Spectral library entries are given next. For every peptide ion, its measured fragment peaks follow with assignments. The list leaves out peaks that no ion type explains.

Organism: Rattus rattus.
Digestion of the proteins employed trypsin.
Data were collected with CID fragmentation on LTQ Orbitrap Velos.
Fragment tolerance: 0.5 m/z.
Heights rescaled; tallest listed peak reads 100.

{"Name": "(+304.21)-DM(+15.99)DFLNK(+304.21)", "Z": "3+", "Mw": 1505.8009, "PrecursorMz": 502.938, "mz_array": [339.9, 415.2, 420.4, 451.3, 452.4, 471.7, 548.4, 565.4, 566.3, 661.5, 678.6, 679.6, 682.4, 683.4, 829.5, 830.6, 942.6], "intensity_array": [5, 18, 5, 40, 6, 9, 8, 100, 17, 6, 18, 5, 30, 8, 27, 18, 10], "annotation": ["y(3) 2+", "b(4) 2+", "b(1)", "y(1)", "y(1) isotope", "b(5) 2+", "y(2)-NH3", "y(2)", "y(2) isotope", "y(3)-NH3", "y(3)", "y(3) isotope", "b(3)", "b(3) isotope", "b(4)", "b(4) isotope", "b(5)"]}
Confidence: 99%

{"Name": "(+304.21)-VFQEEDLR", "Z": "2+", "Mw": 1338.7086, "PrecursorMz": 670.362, "mz_array": [271.3, 288.3, 322.3, 376.4, 403.3, 404.4, 405.4, 533.3, 551.4, 789.6, 936.6, 1035.6, 1036.6, 1052.6, 1053.6], "intensity_array": [4, 100, 9, 5, 5, 37, 10, 5, 7, 4, 22, 18, 9, 40, 30], "annotation": ["y(2)-NH3", "y(2)", "y(5)-H2O 2+", "a(1)", "y(3)", "b(1)", "b(1) isotope", "b(2)-H2O", "b(2)", "y(6)", "y(7)", "b(6)-NH3", "b(6)-NH3 isotope", "b(6)", "b(6) isotope"]}
Confidence: 95%